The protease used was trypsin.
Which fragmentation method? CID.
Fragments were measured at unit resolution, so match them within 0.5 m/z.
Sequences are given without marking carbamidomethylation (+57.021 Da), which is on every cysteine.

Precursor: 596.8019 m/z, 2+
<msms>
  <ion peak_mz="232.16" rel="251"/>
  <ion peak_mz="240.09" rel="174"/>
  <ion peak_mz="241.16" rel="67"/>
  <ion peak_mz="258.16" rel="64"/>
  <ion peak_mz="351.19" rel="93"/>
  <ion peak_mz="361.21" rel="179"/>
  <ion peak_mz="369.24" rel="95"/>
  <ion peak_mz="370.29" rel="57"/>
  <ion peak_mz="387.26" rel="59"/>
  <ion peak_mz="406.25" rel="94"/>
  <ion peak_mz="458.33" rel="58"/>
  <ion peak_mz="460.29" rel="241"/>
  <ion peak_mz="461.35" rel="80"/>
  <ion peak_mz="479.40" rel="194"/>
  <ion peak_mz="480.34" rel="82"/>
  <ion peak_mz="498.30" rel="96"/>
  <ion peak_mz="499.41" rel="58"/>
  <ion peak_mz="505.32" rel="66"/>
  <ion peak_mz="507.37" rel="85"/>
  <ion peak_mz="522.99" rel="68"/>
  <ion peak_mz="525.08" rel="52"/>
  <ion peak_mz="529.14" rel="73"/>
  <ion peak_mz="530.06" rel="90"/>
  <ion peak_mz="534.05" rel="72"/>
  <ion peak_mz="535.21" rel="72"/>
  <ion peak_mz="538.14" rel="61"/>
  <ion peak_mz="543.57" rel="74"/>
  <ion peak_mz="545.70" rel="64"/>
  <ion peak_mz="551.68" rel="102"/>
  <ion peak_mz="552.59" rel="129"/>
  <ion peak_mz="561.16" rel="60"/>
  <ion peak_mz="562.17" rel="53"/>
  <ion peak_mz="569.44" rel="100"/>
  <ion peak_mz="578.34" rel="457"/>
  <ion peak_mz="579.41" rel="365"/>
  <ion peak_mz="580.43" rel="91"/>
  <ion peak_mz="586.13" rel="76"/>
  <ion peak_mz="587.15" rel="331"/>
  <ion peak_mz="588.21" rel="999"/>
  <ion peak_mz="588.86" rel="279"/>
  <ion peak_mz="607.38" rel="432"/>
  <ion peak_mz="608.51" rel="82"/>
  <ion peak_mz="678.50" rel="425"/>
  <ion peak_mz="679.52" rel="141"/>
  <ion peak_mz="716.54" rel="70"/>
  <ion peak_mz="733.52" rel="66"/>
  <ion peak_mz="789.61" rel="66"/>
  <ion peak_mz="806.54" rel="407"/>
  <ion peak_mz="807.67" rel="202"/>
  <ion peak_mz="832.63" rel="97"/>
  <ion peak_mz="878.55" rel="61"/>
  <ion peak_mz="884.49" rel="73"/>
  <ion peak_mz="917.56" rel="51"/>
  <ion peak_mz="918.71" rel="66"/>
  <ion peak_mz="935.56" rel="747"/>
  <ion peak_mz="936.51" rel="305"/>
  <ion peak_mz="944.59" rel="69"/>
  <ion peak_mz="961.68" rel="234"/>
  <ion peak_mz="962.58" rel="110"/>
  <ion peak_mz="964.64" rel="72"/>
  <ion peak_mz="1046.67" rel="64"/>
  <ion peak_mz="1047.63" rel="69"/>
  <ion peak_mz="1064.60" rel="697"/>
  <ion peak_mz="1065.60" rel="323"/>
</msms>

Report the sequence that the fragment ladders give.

The precursor appears at m/z 596.8019 with charge 2+; its neutral mass is 1191.589 Da.

y ions: C-terminus first, starting mass water plus a proton (19.018):
y2 232.16: +213.14 = possibly G + R, or N + V (order not shown)
y3 361.21: +129.05 = E
y4 460.29: +99.08 = V
y5 607.38: +147.09 = F
y6 678.50: +71.12 = A
y7 806.54: +128.04 = K/Q
y8 935.56: +129.02 = E
y9 1064.60: +129.04 = E
Delta mass, final y ion to intact peptide (MH+): 128.00 = K/Q

Reading from the N-terminal end, the b series starts at a proton (1.007):
b2 258.16: +257.15 = possibly A + W, or C(+57.02) + P, or E + K/Q, or R + T (order not shown)
b3 387.26: +129.10 = E
b? 733.52: +346.26 = possibly C(+57.02) + W (order not shown)
b? 832.63: +99.11 = V
b? 961.68: +129.05 = E
From the last b ion to the whole peptide (MH+, less water): 212.91 = possibly G + R, or N + V (order not shown)

Partial sequence: (K/Q)EE(K/Q)AFVE[213.14 Da].

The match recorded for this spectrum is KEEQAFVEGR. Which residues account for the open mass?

GR accounts for the 213.14 gap (calc. 213.123).
Its calculated mass is 1191.588 Da, and the precursor gives 1191.589.

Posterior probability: 0.99
Matched peaks: 232.16 y2, 240.09 b2-H2O, 258.16 b2, 361.21 y3, 369.24 b3-H2O, 387.26 b3, 460.29 y4, 461.35 y4 iso1, 498.30 b4-NH3, 569.44 b5-NH3, 588.21 parent-H2O++, 607.38 y5, 608.51 y5 iso1, 678.50 y6, 679.52 y6 iso1, 716.54 b6-NH3, 733.52 b6, 789.61 y7-NH3, 806.54 y7, 807.67 y7 iso1, 832.63 b7, 917.56 y8-H2O, 935.56 y8, 936.51 y8 iso1, 944.59 b8-NH3, 961.68 b8, 962.58 b8 iso1, 1046.67 y9-H2O, 1047.63 y9-NH3, 1064.60 y9, 1065.60 y9 iso1